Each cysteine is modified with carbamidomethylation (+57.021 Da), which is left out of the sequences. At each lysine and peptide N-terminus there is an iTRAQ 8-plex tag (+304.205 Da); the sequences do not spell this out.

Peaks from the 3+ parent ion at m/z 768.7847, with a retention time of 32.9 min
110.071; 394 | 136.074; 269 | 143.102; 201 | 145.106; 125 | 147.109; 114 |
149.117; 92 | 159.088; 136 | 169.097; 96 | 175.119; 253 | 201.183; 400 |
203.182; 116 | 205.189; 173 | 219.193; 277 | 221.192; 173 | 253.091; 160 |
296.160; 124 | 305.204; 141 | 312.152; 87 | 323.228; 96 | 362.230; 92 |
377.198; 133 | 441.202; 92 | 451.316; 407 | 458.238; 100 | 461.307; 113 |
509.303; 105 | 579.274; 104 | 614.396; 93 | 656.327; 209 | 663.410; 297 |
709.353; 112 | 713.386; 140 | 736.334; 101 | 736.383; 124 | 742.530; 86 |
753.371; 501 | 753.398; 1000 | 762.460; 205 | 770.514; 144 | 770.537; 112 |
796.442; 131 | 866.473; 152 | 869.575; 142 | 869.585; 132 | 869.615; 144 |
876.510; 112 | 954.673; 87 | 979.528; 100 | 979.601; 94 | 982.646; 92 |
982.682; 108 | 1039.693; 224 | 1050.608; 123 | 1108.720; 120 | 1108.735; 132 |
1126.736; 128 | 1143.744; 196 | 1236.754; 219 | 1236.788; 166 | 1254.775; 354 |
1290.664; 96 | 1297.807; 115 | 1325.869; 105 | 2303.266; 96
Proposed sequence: RPLVVLGSQALLPPTPADR [confident]
Chemical formula: C97[13C]7H178N29[15N]O28
Monoisotopic mass: 2303.3632 Da
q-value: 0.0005
Precursor neutral mass: 2303.332 Da
Peaks accounted for: 175.119 y1, 296.160 internal PPT, 377.198 y7 2+, 441.202 y4-NH3, 458.238 y4, 461.307 b1, 579.274 internal PPTPAD, 656.327 y6, 663.410 b10 2+, 753.398 y7, 770.514 b4, 866.473 y8, 869.585 b5, 954.673 a6, 982.682 b6, 1039.693 b7, 1050.608 y10, 1108.720 b8-H2O, 1126.736 b8, 1236.788 b9-H2O, 1254.775 b9

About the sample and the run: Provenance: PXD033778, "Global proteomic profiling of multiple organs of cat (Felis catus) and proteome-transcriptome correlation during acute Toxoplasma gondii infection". The specimen is from Felis catus. Conditions of this sample: time: 7 days post-infection. The peptides come from proteins digested with trypsin. Analysis was carried out on TripleTOF 5600.